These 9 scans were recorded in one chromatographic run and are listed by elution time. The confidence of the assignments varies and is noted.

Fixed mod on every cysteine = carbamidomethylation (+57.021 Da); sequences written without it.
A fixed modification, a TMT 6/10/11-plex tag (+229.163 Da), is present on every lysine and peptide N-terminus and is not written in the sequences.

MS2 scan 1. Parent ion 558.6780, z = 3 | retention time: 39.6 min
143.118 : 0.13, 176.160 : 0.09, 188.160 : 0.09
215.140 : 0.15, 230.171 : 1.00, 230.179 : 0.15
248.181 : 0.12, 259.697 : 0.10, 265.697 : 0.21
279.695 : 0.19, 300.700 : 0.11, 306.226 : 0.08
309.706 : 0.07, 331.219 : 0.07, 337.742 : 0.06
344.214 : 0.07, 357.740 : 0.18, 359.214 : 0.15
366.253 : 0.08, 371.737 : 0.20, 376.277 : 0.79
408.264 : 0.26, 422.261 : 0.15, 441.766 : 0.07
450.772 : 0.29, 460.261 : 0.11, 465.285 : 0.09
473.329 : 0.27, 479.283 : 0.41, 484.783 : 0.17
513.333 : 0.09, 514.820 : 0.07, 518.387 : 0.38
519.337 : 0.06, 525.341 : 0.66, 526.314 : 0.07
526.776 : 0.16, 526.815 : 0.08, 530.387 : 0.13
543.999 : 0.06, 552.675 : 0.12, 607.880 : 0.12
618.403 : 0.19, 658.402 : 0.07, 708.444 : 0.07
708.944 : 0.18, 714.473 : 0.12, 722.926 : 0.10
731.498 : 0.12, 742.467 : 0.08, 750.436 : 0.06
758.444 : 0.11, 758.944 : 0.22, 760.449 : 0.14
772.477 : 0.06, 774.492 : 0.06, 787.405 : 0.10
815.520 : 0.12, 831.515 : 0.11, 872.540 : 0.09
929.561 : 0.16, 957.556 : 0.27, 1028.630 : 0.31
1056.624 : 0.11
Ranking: {"EAVNRGTGAIPK isolated at M+3": 0.98}
Modifications: only the fixed ones; Order not fixed by the main ion series: A2-R5, G8-I10
Explained peaks: cleaved tag at 230.171 | y1 at 376.277 | y2 at 473.329 | y6(2+) at 408.264 | y5(2+) at 357.740 | b1 at 359.214 | y5 at 714.473 | y6 at 815.520 | y7 at 872.540 | a1 at 331.219

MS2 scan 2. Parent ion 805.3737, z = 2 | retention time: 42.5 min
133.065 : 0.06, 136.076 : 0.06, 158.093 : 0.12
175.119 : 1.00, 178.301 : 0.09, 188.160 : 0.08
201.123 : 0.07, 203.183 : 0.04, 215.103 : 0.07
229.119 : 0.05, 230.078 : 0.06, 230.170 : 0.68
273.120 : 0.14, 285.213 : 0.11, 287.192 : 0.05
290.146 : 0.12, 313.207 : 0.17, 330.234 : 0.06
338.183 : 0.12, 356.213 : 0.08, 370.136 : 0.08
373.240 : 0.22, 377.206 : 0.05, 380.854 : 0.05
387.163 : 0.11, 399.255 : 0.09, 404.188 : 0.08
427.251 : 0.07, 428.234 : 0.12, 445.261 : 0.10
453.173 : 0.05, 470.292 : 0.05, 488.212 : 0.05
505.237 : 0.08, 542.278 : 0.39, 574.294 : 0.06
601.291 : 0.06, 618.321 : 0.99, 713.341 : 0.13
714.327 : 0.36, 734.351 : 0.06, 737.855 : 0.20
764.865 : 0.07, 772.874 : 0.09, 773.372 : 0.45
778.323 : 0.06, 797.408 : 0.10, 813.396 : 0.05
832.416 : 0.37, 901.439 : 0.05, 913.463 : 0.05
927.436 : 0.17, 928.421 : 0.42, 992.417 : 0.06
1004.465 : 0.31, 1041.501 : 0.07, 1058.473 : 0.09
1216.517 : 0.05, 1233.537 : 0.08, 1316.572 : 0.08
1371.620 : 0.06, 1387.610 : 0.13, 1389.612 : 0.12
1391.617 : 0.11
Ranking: {"M[+15.9949]NN[+0.9840]GDVDLTNDR": 0.95}
Modifications: oxidation on M1 and deamidation on N3; Mass error: +4.7 ppm; Order not fixed by the main ion series: N2-N3, G4-D5, V6-D7
Explained peaks: y1 at 175.119 | y5 at 618.321 | cleaved tag at 230.170 | prec-64(2+) at 773.372 | b7-64 at 928.421 | b3-64 at 542.278 | y7 at 832.416 | b5-64 at 714.327 | y9 at 1004.465 | y2-17 at 273.120 | y1-17 at 158.093 | y2 at 290.146 | y3-17 at 387.163 | y4 at 505.237 | y11 at 1233.537 | y3 at 404.188 | b2-64 at 427.251 | b8-64 at 1041.501 | b5 at 778.323 | b7 at 992.417 | y5-17 at 601.291 | b11-64 at 1371.620 | y4-17 at 488.212 | b6-64 at 813.396 | b1 at 377.206 | y11-17 at 1216.517

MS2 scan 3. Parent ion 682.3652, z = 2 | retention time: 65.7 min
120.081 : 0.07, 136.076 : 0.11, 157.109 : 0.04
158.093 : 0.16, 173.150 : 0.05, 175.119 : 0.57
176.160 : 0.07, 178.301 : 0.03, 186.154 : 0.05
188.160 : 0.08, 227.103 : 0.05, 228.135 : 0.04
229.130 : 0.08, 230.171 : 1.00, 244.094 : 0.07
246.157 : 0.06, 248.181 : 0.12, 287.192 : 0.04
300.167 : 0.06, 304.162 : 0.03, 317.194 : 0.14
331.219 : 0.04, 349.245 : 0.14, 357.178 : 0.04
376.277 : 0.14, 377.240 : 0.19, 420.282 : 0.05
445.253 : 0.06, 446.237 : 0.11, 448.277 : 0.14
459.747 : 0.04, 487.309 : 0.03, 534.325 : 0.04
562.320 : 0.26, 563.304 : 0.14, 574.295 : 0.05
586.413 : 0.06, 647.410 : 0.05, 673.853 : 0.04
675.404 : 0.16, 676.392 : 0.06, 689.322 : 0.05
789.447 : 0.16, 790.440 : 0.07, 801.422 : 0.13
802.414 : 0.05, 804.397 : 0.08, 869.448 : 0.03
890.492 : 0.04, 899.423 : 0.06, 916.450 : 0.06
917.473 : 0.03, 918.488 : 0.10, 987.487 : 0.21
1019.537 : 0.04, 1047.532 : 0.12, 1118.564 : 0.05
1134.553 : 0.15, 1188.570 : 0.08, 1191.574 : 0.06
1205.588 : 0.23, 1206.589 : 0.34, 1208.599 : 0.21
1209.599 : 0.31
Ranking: {"FANLNEQ[+0.9840]AAR": 0.85, "FANLN[+0.9840]EQAAR": 0.15}
Positional isomers that this scan does not fully resolve.
Modifications: deamidation on Q7; Mass error: +4.7 ppm; Order not fixed by the main ion series: none
Explained peaks, assuming the first: cleaved tag at 230.171 | y1 at 175.119 | b3 at 562.320 | y9 at 987.487 | b1 at 377.240 | b4 at 675.404 | y1-17 at 158.093 | b5 at 789.447 | a1 at 349.245 | y3 at 317.194 | b2 at 448.277 | b7 at 1047.532 | y4 at 446.237 | b6 at 918.488 | y2-17 at 229.130 | NE internal at 244.094 | immonium F at 120.081 | y3-17 at 300.167 | y2 at 246.157 | y8 at 916.450 | y8-17 at 899.423 | y7 at 802.414 | b8 at 1118.564 | y6 at 689.322 | a2 at 420.282 | a4 at 647.410 | LNE internal at 357.178 | a6 at 890.492 | y1-18 at 157.109 | NL internal at 228.135 | a3 at 534.325 | prec-17(2+) at 673.853 | a7 at 1019.537

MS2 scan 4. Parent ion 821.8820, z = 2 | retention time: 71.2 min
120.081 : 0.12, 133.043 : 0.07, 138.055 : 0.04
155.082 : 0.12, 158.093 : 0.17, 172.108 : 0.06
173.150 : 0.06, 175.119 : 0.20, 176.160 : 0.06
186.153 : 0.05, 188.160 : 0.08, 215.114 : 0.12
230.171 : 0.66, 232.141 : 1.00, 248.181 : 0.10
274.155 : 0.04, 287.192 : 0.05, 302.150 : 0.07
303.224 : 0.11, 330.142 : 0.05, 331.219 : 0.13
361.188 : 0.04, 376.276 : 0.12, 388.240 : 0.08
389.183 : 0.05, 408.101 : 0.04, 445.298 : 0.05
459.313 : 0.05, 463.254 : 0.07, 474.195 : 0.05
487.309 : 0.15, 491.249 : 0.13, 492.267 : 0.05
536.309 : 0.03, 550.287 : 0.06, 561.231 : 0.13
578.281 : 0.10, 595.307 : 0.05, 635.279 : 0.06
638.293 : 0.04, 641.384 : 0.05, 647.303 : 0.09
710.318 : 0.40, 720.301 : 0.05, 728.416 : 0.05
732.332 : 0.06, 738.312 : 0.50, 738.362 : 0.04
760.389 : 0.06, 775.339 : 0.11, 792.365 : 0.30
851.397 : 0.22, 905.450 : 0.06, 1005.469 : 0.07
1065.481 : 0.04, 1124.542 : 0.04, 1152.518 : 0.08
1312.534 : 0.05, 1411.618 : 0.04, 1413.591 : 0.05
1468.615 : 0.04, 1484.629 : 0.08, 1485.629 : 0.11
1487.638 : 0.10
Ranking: {"TCSCLPGFSGDGR": 0.99}
Modifications: only the fixed ones; Mass error: +3.2 ppm; Order not fixed by the main ion series: P6-G7, F8-D11
Explained peaks: y2 at 232.141 | cleaved tag at 230.171 | b4 at 738.312 | a4 at 710.318 | y8 at 792.365 | b5 at 851.397 | y1 at 175.119 | y1-17 at 158.093 | b2 at 491.249 | b1 at 331.219 | PGFSGD internal at 561.231 | immonium F at 120.081 | PG internal at 155.082 | y2-17 at 215.114 | y8-17 at 775.339 | a1 at 303.224 | b3 at 578.281 | a2 at 463.254 | PGF internal at 302.150 | b7 at 1005.469 | immonium C(cam) at 133.043 | a3 at 550.287 | y9 at 905.450 | y12 at 1312.534 | y3-17 at 330.142 | y5-17 at 474.195 | PGFS internal at 389.183 | b4-18 at 720.301 | b11 at 1411.618 | CSC internal at 408.101 | y10 at 1065.481 | y6 at 638.293

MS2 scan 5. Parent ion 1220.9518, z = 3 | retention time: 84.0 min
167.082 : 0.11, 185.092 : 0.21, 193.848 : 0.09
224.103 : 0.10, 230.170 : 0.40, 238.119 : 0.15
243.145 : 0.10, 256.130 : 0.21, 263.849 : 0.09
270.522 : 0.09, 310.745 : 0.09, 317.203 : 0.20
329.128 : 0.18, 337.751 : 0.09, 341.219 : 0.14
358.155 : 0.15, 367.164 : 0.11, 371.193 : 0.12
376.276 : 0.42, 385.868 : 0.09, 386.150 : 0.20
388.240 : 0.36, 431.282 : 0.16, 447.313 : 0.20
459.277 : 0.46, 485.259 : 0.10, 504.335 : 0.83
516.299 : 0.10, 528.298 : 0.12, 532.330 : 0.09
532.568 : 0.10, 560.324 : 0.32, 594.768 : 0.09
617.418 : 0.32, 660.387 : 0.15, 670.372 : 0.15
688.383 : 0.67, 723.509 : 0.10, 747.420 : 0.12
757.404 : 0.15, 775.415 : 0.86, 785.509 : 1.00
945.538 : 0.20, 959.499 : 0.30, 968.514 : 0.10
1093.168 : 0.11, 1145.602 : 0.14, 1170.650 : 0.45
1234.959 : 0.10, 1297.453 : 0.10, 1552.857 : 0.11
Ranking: {"SAATQSPSVSSSSSGAEPSALGGGGGSPGACPALGAK": 0.90}
Modifications: only the fixed ones; Mass error: +6.4 ppm; Order not fixed by the main ion series: P7-S8, V9-S10, S11-S27, P28-A30, P32-A33
Explained peaks: y6 at 785.509 | b6 at 775.415 | y3 at 504.335 | b5 at 688.383 | b3 at 459.277 | y10 at 1170.650 | y1 at 376.276 | cleaved tag at 230.170 | b2 at 388.240 | b4 at 560.324 | y4 at 617.418 | b8 at 959.499 | PSA internal at 256.130 | SP internal at 185.092 | b1 at 317.203 | y2 at 447.313 | y7 at 945.538 | PGAC internal at 386.150 | ACP internal at 329.128 | a3 at 431.282 | PSA-18 internal at 238.119 | a5 at 660.387 | b6-18 at 757.404 | b5-18 at 670.372 | b10 at 1145.602 | a6 at 747.420 | SPSV internal at 371.193 | SP-18 internal at 167.082 | a4 at 532.330

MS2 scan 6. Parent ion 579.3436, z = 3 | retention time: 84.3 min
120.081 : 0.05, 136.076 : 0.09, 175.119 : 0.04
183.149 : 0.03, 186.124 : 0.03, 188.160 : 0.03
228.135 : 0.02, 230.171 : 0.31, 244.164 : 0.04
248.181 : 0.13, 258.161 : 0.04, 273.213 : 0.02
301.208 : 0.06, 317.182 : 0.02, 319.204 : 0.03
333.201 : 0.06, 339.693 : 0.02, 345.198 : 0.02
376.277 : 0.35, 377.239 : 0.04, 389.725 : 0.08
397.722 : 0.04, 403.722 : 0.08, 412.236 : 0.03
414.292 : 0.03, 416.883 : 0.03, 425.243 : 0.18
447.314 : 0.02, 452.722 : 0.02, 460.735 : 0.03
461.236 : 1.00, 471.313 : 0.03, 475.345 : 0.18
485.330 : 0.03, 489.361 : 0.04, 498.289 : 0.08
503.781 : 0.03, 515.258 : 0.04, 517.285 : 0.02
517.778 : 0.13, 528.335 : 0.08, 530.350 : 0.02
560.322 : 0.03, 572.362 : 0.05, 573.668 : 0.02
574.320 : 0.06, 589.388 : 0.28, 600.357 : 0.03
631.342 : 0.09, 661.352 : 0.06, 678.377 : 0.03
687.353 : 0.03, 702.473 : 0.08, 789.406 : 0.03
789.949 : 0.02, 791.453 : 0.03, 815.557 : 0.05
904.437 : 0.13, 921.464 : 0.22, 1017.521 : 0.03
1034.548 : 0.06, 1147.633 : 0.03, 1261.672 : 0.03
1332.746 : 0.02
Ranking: {"REYQDLLNVK": 0.99}
Modifications: only the fixed ones; Mass error: +3.2 ppm; Order not fixed by the main ion series: R1-E2
Explained peaks: b5(2+) at 461.236 | y1 at 376.277 | cleaved tag at 230.171 | y3 at 589.388 | b5 at 921.464 | y2 at 475.345 | b5-17 at 904.437 | b6(2+) at 517.778 | immonium Y at 136.076 | b8(2+) at 631.342 | y4 at 702.473 | b2-17 at 498.289 | b4(2+) at 403.722 | b7(2+) at 574.320 | b3-17 at 661.352 | b6 at 1034.548 | y5 at 815.557 | y3-17 at 572.362 | b2(2+) at 258.161 | b6-17 at 1017.521 | b8 at 1261.672 | b4-17 at 789.406 | b3 at 678.377 | b7 at 1147.633 | b3(2+) at 339.693 | prec-17(3+) at 573.668 | b5-17(2+) at 452.722 | LN internal at 228.135 | y9-18 at 1332.746

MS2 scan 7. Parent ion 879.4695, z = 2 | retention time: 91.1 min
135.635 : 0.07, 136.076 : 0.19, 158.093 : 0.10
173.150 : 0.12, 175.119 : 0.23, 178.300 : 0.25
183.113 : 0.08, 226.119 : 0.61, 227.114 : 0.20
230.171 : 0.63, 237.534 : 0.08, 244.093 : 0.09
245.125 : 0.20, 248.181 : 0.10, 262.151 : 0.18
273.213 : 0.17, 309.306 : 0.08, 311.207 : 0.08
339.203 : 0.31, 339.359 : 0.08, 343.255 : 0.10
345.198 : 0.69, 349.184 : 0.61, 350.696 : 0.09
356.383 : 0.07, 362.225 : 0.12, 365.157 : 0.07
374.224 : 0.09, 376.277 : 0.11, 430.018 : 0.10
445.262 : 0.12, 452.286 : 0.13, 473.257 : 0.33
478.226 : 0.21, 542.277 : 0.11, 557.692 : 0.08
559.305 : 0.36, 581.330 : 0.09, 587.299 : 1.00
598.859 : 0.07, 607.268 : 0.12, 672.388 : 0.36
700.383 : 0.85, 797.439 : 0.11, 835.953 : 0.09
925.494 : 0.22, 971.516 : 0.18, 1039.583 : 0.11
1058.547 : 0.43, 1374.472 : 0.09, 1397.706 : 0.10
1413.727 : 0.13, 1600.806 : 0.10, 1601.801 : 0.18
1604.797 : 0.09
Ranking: {"DQNLPQILEESRS": 0.99}
Modifications: only the fixed ones; Mass error: +4.9 ppm; Order not fixed by the main ion series: R12-S13
Explained peaks: b3 at 587.299 | b4 at 700.383 | b1 at 345.198 | cleaved tag at 230.171 | PQ internal at 226.119 | y3 at 349.184 | y9 at 1058.547 | a4 at 672.388 | a3 at 559.305 | b2 at 473.257 | LPQ internal at 339.203 | b6 at 925.494 | y4 at 478.226 | y2-17 at 245.125 | y2 at 262.151 | y12 at 1413.727 | LPQI internal at 452.286 | y5 at 607.268 | a2 at 445.262 | b5 at 797.439 | PQILE internal at 581.330

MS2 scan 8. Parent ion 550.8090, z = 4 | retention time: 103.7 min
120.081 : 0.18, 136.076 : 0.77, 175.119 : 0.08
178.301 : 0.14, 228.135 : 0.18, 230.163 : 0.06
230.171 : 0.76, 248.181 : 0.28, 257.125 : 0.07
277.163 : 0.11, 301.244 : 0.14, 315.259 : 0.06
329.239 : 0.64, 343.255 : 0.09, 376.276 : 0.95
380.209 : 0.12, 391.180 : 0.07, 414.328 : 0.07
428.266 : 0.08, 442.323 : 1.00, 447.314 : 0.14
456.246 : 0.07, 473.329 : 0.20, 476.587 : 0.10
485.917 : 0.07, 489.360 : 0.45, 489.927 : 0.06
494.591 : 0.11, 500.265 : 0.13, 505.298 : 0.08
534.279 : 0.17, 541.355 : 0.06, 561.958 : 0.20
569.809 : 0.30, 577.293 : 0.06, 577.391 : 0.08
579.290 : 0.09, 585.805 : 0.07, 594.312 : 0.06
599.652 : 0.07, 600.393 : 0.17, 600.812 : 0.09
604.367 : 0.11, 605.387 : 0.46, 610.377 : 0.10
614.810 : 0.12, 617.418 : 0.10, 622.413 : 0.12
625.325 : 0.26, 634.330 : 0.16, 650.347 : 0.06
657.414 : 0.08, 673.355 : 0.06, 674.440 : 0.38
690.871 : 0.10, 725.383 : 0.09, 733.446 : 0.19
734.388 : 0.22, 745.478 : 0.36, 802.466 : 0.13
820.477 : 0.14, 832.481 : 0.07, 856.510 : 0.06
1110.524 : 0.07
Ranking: unknown

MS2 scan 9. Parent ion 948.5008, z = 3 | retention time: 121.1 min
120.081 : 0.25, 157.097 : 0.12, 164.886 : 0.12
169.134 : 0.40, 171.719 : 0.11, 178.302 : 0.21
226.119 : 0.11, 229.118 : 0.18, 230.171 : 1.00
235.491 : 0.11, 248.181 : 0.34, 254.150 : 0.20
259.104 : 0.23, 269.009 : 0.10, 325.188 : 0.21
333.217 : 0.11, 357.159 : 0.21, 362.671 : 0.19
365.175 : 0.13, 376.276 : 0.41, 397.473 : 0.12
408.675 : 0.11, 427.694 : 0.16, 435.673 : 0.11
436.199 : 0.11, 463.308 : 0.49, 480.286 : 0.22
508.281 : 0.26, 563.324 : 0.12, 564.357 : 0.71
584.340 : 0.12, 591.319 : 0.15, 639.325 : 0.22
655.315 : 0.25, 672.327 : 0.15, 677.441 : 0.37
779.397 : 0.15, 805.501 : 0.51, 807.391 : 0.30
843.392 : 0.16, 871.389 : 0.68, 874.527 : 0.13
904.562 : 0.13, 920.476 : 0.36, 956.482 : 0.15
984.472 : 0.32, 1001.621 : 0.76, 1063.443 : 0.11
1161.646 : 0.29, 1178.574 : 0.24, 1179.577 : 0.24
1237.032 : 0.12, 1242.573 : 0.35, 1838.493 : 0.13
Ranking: {"MFM[+15.9949]SELSGNVIDICPVGALTSK": 0.90, "M[+15.9949]FMSELSGNVIDICPVGALTSK": 0.10}
Positional isomers that this scan does not fully resolve.
Modifications: oxidation on M3; Mass error: +4.3 ppm; Order not fixed by the main ion series: M1-F2, S4-E5, S7-N9, V10-I13, G17-A18
Explained peaks, assuming the first: cleaved tag at 230.171 | y8 at 1001.621 | y3 at 564.357 | b5 at 871.389 | y6 at 805.501 | y2 at 463.308 | y1 at 376.276 | y4 at 677.441 | b6-64 at 920.476 | b9 at 1242.573 | b6 at 984.472 | b5-64 at 807.391 | y9 at 1161.646 | b2 at 508.281 | immonium F at 120.081 | b3 at 655.315 | b9-64 13C at 1179.577 | b9-64 at 1178.574 | SGN internal at 259.104 | a2 at 480.286 | CPV internal at 357.159 | PVGA internal at 325.188 | PVG internal at 254.150 | ID internal at 229.118 | a5 at 843.392 | b3-64 at 591.319 | a6 at 956.482 | y7 at 904.562 | VG internal at 157.097 | a1 at 333.217

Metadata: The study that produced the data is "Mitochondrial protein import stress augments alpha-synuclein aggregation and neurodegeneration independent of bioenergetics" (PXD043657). Sample source (organism): Mus musculus. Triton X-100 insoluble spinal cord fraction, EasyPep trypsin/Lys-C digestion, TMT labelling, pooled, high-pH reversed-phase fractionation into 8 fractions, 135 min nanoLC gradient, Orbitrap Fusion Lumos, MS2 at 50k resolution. Sample conditions: material: spinal cord, Triton X-100 insoluble fraction; extract: 0.5% Triton X-100 insoluble fraction. enzyme=trypsin. Recorded on Orbitrap Fusion Lumos.